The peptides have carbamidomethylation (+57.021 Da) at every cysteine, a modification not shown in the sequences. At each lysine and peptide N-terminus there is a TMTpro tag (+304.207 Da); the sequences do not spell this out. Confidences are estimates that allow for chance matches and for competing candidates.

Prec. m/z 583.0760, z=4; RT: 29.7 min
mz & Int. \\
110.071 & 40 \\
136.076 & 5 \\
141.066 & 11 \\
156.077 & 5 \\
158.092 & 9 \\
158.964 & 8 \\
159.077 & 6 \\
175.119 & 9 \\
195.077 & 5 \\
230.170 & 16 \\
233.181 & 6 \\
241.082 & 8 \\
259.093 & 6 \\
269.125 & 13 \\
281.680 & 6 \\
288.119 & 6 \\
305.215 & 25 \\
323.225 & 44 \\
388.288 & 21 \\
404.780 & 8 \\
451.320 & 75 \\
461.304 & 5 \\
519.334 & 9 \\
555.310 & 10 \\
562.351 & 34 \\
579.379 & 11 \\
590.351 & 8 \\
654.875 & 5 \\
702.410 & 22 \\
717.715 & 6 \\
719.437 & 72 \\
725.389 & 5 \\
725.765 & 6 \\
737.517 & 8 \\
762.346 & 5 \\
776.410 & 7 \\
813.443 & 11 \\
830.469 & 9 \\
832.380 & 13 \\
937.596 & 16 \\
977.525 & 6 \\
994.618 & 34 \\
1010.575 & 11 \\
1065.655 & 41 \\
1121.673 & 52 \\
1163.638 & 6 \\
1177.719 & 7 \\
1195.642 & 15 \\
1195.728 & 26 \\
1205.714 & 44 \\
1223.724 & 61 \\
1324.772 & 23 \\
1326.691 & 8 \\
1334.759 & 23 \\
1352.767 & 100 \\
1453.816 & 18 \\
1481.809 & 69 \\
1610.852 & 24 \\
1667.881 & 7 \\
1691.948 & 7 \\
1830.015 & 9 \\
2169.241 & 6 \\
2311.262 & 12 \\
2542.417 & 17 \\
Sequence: KAEGAGTEEEGT[Dehydrated]QK
Assignment confidence: fairly confident
Other candidates: nothing close
Calculated mass: 2328.2743 Da
Precursor error: +0.3 ppm
Intensity explained: 66%
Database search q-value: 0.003
Protein: Brain acid soluble protein 1 (Basp1, Q05175)
Location: 25-38
Species: Rattus norvegicus
Neutral mass: 2328.275 Da
Order not fixed by the main ion series: G6-T7
What each peak is: 451.320 [y1+] | 579.379 [y2+] | 719.437 [y4+] | 977.525 [y6+] | 737.517 [b1+] | 404.780 [b2++] | 937.596 [b3+] | 994.618 [b4+] | 1065.655 [b5+] | 1223.724 [b7+] | 1352.767 [b8+] | 1481.809 [b9+] | 1610.852 [b10+] | 1667.881 [b11+] | 562.351 [y2-NH3+] | 281.680 [y2-NH3++] | 702.410 [y4-NH3+] | 830.469 [y5-H2O+] | 1205.714 [b7-H2O+] | 1334.759 [b8-H2O+] | 1195.728 [a7+] | 1324.772 [a8+] | 1453.816 [a9+] | 141.066 [internal GT[Dehydrated]] | 159.077 [internal GT] | 241.082 [internal EE-H2O] | 259.093 [internal EE] | 269.125 [internal GT[Dehydrated]Q] | 288.119 [internal GTE] | 305.215 [intact tag]

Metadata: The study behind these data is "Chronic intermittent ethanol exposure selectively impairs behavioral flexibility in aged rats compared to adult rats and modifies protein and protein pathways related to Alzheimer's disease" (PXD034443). The origin of the sample is Rattus norvegicus. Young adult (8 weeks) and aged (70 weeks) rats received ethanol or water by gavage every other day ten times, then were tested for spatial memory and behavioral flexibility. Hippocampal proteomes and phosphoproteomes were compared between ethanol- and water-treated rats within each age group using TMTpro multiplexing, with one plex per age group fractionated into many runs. Sample conditions: material: hippocampus; time: young adult (8 weeks old at start); tmt mix: ethanol gavage and water gavage rats; fraction: 23. For digestion, trypsin was used. Run on Q Exactive HF.